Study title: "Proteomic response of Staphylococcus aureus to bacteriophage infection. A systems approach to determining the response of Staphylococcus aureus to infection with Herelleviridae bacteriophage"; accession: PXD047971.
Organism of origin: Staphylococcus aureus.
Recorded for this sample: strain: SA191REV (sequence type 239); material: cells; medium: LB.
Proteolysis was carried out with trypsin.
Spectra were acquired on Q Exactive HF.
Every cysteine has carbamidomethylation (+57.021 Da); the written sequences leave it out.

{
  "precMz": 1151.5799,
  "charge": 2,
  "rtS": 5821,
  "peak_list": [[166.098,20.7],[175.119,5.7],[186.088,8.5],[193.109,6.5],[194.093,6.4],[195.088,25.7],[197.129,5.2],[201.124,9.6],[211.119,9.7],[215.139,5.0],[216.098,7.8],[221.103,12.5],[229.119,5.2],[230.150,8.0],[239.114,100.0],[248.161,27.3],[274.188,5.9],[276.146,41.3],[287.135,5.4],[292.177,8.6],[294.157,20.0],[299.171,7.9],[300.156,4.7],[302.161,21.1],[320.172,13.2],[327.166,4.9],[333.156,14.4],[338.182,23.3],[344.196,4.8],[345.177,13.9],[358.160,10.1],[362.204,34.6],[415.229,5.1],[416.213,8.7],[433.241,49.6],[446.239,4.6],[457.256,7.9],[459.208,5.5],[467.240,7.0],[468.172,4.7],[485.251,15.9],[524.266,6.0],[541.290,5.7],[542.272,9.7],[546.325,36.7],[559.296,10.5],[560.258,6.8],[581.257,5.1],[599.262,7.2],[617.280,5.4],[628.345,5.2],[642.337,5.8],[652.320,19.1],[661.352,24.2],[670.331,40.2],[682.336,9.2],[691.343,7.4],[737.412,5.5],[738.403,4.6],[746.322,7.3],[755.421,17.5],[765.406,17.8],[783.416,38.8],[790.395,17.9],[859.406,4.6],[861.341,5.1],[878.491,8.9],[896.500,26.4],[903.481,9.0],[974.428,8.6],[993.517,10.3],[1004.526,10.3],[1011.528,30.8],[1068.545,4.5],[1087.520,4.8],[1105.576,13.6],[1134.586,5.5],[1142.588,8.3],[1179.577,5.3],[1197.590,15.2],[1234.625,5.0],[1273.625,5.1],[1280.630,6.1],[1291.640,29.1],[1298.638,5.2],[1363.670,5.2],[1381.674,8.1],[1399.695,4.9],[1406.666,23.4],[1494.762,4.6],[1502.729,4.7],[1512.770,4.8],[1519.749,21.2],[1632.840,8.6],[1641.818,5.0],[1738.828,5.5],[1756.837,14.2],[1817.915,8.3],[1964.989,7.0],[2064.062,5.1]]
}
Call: HTVFGQIIDGETTLEDIANTK
Confidence: confident, 99%
PTMs: none; Calculated mass: 2301.1489 Da; Error: -1.6 ppm; Explained intensity: 78%; Bond coverage: 18 of 20; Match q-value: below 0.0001; Neutral mass: 2301.145 Da
Matched peaks: 248.161 y2, 362.204 y3, 433.241 y4, 546.325 y5, 661.352 y6, 790.395 y7, 903.481 y8, 1004.526 y9, 1105.576 y10, 1234.625 y11, 1291.640 y12, 1406.666 y13, 1519.749 y14, 1632.840 y15, 1817.915 y17, 1964.989 y18, 2064.062 y19, 239.114 b2, 338.182 b3, 485.251 b4, 542.272 b5, 670.331 b6, 783.416 b7, 896.500 b8, 1011.528 b9, 1068.545 b10, 1197.590 b11, 1298.638 b12, 1399.695 b13, 1512.770 b14, 1641.818 b15, 1756.837 b16, 230.150 y2-18, 344.196 y3-18, 345.177 y3-17, 415.229 y4-18, 416.213 y4-17, 1273.625 y12-18, 1502.729 y14-17, 221.103 b2-18, 320.172 b3-18, 467.240 b4-18, 524.266 b5-18, 652.320 b6-18, 765.406 b7-18, 878.491 b8-18, 993.517 b9-18, 1179.577 b11-18, 1280.630 b12-18, 1381.674 b13-18, 691.343 b13-18^2+, 1494.762 b14-18, 1738.828 b16-18, 211.119 a2, 457.256 a4, 642.337 a6, 755.421 a7, 186.088 internal GQ, 197.129 internal TL-18, 201.124 internal TV, 215.139 internal TL, 216.098 internal NT, 229.119 internal ID, 287.135 internal ANT, 299.171 internal GQI, 300.156 internal DIA, 333.156 internal FGQ, 358.160 internal LED, 446.239 internal FGQI, 459.208 internal TLED